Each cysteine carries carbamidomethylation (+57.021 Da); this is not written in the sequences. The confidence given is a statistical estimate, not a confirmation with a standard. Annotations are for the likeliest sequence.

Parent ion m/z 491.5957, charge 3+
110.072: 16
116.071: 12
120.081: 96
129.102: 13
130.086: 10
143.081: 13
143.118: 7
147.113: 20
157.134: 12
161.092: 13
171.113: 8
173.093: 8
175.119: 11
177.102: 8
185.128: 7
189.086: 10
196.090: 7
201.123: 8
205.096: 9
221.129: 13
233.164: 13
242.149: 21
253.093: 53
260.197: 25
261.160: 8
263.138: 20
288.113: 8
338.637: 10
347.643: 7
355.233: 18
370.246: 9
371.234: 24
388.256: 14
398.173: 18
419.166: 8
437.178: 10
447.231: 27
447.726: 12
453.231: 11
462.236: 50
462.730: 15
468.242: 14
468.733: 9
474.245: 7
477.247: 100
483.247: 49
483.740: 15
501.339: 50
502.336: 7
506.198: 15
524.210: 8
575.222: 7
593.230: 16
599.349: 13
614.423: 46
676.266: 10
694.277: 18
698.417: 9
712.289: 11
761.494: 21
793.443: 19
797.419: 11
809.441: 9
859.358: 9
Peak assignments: 120.081 [immonium F]; 253.093 [b2+]; 501.339 [y4+]; 614.423 [y5+]; 260.197 [y2+]; 761.494 [y6+]; 242.149 [internal-LQ]; 147.113 [y1+]; 694.277 [b7-H2O+]; 355.233 [internal-LLQ]; 110.072 [immonium H]; 593.230 [b6-H2O+]; 506.198 [b5-H2O+]; 388.256 [y3+]; 129.102 [y1-H2O+]; 161.092 [internal-ST-CO]; 233.164 [internal-FL-CO]; 712.289 [b7+]; 437.178 [b4+]; 189.086 [internal-ST]; 130.086 [y1-NH3+]; 370.246 [y3-H2O+]; 859.358 [b8+]; 261.160 [internal-FL]; 524.210 [b5+]; 419.166 [b4-H2O+]; 347.643 [b7-H2O++]
Candidate: HDPSSSTFLLQIK
Estimated confidence: high, 99%
Theoretical neutral mass: 1471.7671 Da; Error: -1.2 ppm; Share of listed intensity explained: 48%; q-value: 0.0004; Protein match: Ig-like domain-containing protein (PSYICH_LOCUS9488, A0A9P0GG05); Location: 88-100; Organism: Psylliodes chrysocephalus; Order not shown by the fragments: H1-D2, P3-S4, S6-T7

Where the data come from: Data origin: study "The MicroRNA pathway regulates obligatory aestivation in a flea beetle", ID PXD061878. The sample under study is from Psylliodes chrysocephalus. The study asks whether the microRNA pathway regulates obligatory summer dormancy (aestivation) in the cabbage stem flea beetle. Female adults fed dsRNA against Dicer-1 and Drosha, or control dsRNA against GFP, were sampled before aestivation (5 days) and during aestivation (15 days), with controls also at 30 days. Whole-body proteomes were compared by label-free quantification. The sample: material: whole body, adult females (pool of 4). The digestion used trypsin. Instrument used: Q Exactive. Fragmentation used: HCD.